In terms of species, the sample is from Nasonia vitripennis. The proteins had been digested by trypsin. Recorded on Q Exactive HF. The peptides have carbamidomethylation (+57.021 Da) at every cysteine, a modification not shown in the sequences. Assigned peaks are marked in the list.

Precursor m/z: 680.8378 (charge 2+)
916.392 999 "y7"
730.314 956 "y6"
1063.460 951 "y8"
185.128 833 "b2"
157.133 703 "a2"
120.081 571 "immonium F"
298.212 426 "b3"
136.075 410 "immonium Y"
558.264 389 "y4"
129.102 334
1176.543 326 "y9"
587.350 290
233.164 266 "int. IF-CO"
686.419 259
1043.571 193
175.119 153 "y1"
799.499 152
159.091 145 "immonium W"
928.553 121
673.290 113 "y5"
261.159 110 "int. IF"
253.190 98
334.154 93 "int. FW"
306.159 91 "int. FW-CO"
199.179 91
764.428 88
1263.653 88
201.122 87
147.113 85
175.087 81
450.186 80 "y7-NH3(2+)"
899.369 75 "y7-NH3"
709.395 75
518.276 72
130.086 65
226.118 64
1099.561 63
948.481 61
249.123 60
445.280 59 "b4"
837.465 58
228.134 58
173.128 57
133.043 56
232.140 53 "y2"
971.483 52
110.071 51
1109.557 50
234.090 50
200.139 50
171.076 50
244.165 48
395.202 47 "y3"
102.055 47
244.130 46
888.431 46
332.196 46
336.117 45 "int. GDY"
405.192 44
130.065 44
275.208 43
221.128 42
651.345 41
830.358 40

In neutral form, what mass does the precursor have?
Mass (neutral) 1359.661 Da, computed as (m/z − 1.00728) × 2.

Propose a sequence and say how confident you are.
- AIIFWGDYYGR (confident, 99%)

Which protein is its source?
Uncharacterized protein (100115743, A0A7M7LIW5), residues 109 to 119.

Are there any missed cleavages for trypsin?
No.